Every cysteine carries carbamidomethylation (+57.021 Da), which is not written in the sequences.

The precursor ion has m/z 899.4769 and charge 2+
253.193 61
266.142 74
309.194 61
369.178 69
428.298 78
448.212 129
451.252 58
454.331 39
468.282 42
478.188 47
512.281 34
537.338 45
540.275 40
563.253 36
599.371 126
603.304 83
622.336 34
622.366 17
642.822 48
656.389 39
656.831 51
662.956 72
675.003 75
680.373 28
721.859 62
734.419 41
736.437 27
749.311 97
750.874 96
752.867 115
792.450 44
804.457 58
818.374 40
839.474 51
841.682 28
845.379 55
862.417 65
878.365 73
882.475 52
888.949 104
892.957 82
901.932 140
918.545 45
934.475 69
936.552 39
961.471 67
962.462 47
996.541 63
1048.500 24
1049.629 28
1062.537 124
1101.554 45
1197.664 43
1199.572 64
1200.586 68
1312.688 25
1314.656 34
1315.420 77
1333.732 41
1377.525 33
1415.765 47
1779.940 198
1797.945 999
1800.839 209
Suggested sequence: ALLSTLHTVLWDGESR - high
Calculated mass: 1796.9421 Da
Precursor mass error: -1.6 ppm
Share of listed intensity explained: 42%
Bonds covered: 9 of 15
From protein: Cyclin-G-associated kinase (Gak, Q99KY4)
Position in protein: 1227-1242
Taxon: Mus musculus
Residues whose order the peaks leave open: A1-L3, S4-T5, G13-R16
Marked peaks:
y4 448.212
b5-H2O 468.282
y5 563.253
b6 599.371
y11++ 656.831
b7 736.437
y6 749.311
y13++ 750.874
y7-NH3 845.379
y7 862.417
b9-H2O 918.545
b9 936.552
y8 961.471
b10 1049.629
y9 1062.537
y10 1199.572
y11 1312.688
precursor 1797.945

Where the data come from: Source organism: Mus musculus. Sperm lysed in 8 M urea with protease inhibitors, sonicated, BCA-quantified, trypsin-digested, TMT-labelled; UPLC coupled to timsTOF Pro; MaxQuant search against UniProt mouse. Sample conditions: material: sperm from caudal epididymis; time: 8 weeks old; multiplexed genotypes: Tmem232 knockout and wild type. Proteins were cut into peptides with trypsin. For these measurements the instrument was timsTOF Pro. Fragment peaks have been charge-reduced to 1+ wherever their charge could be determined.